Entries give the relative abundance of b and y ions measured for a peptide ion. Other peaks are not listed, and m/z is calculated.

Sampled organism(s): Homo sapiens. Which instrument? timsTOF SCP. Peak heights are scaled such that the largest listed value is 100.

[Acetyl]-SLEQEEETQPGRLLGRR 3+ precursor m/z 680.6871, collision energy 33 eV
- 243.134 53 (b2)
- 307.708 66 (y5++)
- 372.177 21 (b3)
- 388.242 40 (y3)
- 462.796 35 (y8++)
- 500.235 73 (b4)
- 526.825 51 (y9++)
- 577.349 73 (y10++)
- 614.410 30 (y5)
- 629.278 22 (b5)
- 641.871 49 (y11++)
- 706.392 57 (y12++)
- 770.913 100 (y13++)
- 826.910 38 (b14++)
- 834.942 69 (y14++)
- 899.464 56 (y15++)
- 933.471 8 (b16++)
- 956.006 35 (y16++)

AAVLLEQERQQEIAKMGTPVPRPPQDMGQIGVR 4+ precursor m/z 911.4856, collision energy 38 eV
- 242.150 63 (b3)
- 355.234 42 (b4)
- 468.318 88 (b5)
- 569.814 19 (b10++)
- 597.361 56 (b6)
- 698.365 91 (b12++)
- 725.883 72 (y13++)
- 754.907 100 (b13++)
- 760.413 50 (y7)
- 823.943 46 (y15++)
- 854.473 34 (b15++)
- 902.978 65 (y17++)
- 919.993 23 (b16++)
- 948.504 58 (b17++)
- 968.498 48 (y18++)
- 1010.563 38 (b9)
- 1032.546 48 (y19++)
- 1047.554 99 (b19++)
- 1124.606 22 (y21++)

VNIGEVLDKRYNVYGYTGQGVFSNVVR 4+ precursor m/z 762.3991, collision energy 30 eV
- 327.203 42 (b3)
- 361.203 57 (y6++)
- 373.256 55 (y3)
- 410.737 85 (y7++)
- 487.299 66 (y4)
- 513.267 58 (b5)
- 574.331 47 (y5)
- 612.335 35 (b6)
- 721.399 100 (y6)
- 820.468 9 (y7)
- 823.420 16 (y15++)
- 832.444 17 (b14++)
- 840.446 69 (b8)
- 877.489 59 (y8)
- 942.486 42 (b16++)
- 1005.548 42 (y9)
- 1062.569 28 (y10)
- 1085.550 42 (b19++)
- 1114.061 34 (b20++)

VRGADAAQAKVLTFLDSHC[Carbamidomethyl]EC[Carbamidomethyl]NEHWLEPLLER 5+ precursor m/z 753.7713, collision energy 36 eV
- 304.162 18 (y2)
- 321.172 36 (b7++)
- 384.235 18 (b4)
- 385.201 23 (b8++)
- 417.246 6 (y3)
- 420.720 18 (b9++)
- 435.258 8 (y7++)
- 484.767 22 (b10++)
- 499.262 7 (b5)
- 528.298 18 (y8++)
- 530.330 12 (y4)
- 534.301 19 (b11++)
- 570.299 26 (b6)
- 590.844 15 (b12++)
- 596.827 12 (y9++)
- 627.382 100 (y5)
- 641.337 26 (b7)
- 641.367 8 (b13++)
- 714.902 14 (b14++)
- 756.425 18 (y6)
- 769.395 16 (b8)
- 771.444 8 (b15++)
- 798.385 17 (y12++)
- 828.957 12 (b16++)
- 840.432 12 (b9)
- 862.907 19 (y13++)
- 869.509 12 (y7)
- 872.473 7 (b17++)
- 942.922 23 (y14++)
- 968.527 10 (b10)
- 1055.588 6 (y8)

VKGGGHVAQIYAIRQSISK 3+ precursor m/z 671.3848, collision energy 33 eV
- 228.171 49 (b2)
- 234.145 38 (y2)
- 318.185 77 (b7++)
- 347.229 70 (y3)
- 353.703 77 (b8++)
- 417.733 100 (b9++)
- 434.261 54 (y4)
- 451.775 19 (y8++)
- 533.306 63 (y9++)
- 536.294 56 (b6)
- 562.320 49 (y5)
- 635.362 20 (b7)
- 653.878 66 (y11++)
- 689.396 25 (y12++)
- 706.399 44 (b8)
- 718.421 67 (y6)
- 738.930 44 (y13++)
- 807.460 52 (y14++)
- 831.505 17 (y7)
- 833.463 31 (b16++)
- 834.458 52 (b9)
- 835.970 44 (y15++)
- 864.481 35 (y16++)
- 890.005 89 (b17++)
- 892.992 95 (y17++)
- 902.542 35 (y8)
- 933.521 75 (b18++)
- 947.542 25 (b10)
- 957.039 44 (y18++)
- 1065.605 29 (y9)
- 1178.689 38 (y10)
- 1377.785 8 (y12)

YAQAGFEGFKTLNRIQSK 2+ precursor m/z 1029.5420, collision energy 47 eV
- 234.145 53 (y2)
- 363.166 88 (b3)
- 434.203 50 (b4)
- 475.287 100 (y4)
- 638.293 25 (b6)
- 767.336 47 (b7)
- 858.516 21 (y7)
- 959.563 8 (y8)
- 1234.727 18 (y10)
- 1291.748 40 (y11)

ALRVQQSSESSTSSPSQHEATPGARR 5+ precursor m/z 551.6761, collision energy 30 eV
- 278.669 57 (y5++)
- 341.230 50 (b3)
- 348.711 41 (b6++)
- 429.233 55 (y8++)
- 440.298 57 (b4)
- 459.279 72 (y4)
- 497.762 36 (y9++)
- 500.265 34 (b9++)
- 556.331 47 (y5)
- 561.792 62 (y10++)
- 568.357 23 (b5)
- 605.308 65 (y11++)
- 653.834 52 (y12++)
- 696.415 66 (b6)
- 697.350 58 (y13++)
- 728.416 20 (y7)
- 740.866 100 (y14++)
- 783.447 18 (b7)
- 791.390 43 (y15++)
- 834.906 40 (y16++)
- 857.459 13 (y8)
- 999.522 16 (b9)

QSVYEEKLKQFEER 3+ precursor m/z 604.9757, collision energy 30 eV
- 216.098 26 (b2)
- 304.162 29 (y2)
- 315.166 26 (b3)
- 418.717 59 (y6++)
- 433.204 52 (y3)
- 475.259 73 (y7++)
- 539.306 46 (y8++)
- 580.273 42 (y4)
- 603.828 19 (y9++)
- 607.272 23 (b5)
- 668.349 56 (y10++)
- 690.862 53 (b11++)
- 708.331 93 (y5)
- 749.880 51 (y11++)
- 799.415 45 (y12++)
- 836.426 100 (y6)
- 842.931 25 (y13++)
- 949.510 6 (y7)

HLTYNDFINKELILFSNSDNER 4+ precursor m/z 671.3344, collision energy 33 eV
- 251.150 41 (b2)
- 304.162 52 (y2)
- 352.198 48 (b3)
- 372.669 24 (b6++)
- 411.173 45 (y7++)
- 418.204 75 (y3)
- 484.707 60 (y8++)
- 515.261 48 (b4)
- 533.231 47 (y4)
- 620.263 94 (y5)
- 623.814 62 (b10++)
- 629.304 59 (b5)
- 688.336 61 (b11++)
- 734.306 100 (y6)
- 744.331 66 (b6)
- 744.878 57 (b12++)
- 801.420 43 (b13++)
- 821.338 36 (y7)
- 857.962 37 (b14++)
- 891.400 9 (b7)
- 968.407 47 (y8)
- 1004.484 15 (b8)
- 1118.526 31 (b9)
- 1488.748 15 (b12)

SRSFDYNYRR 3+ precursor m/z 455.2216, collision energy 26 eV
- 244.140 19 (b2)
- 247.645 25 (y3++)
- 331.172 25 (b3)
- 331.220 25 (y2)
- 386.198 92 (y5++)
- 443.712 31 (y6++)
- 478.241 13 (b4)
- 494.283 25 (y3)
- 517.246 22 (y7++)
- 560.762 60 (y8++)
- 593.268 100 (b5)
- 595.273 29 (b9++)
- 608.326 29 (y4)
- 756.331 14 (b6)
- 771.390 16 (y5)
- 870.374 18 (b7)
- 886.417 8 (y6)